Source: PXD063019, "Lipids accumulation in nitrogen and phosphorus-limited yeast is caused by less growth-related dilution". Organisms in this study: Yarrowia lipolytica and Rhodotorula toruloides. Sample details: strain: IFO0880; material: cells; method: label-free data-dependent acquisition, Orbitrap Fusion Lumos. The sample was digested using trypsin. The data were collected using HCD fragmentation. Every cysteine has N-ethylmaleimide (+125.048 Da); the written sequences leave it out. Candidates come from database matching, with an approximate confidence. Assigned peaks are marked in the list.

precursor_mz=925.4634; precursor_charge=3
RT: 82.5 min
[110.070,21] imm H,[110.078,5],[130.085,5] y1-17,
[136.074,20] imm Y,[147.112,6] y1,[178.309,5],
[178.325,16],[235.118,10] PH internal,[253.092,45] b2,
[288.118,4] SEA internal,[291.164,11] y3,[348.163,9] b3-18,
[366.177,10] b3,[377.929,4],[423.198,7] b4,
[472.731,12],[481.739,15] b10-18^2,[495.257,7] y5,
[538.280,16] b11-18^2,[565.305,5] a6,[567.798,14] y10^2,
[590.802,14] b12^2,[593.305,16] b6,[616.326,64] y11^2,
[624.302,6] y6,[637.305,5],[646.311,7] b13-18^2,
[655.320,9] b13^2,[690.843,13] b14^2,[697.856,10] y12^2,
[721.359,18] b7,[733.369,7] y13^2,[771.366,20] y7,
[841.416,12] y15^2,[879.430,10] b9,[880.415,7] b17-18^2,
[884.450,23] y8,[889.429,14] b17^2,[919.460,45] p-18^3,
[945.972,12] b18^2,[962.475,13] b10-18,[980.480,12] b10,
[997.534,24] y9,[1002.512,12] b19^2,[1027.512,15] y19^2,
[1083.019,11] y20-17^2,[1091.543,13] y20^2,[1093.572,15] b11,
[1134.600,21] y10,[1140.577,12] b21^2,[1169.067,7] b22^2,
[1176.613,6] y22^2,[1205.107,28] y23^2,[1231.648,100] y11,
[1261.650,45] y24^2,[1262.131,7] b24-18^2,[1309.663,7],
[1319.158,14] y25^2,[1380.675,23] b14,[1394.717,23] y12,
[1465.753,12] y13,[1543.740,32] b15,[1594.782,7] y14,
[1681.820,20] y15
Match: HDLGGLQGTTISEAYPHLIFEGFGSK (firm, 99%)
Elemental formula: C126H188N32O39 | Intensity explained: 95% | Bonds covered: 22 of 25 | Neutral mass: 2773.368 Da | Order not shown by the fragments: G5-L6, G8-T9, G24-S25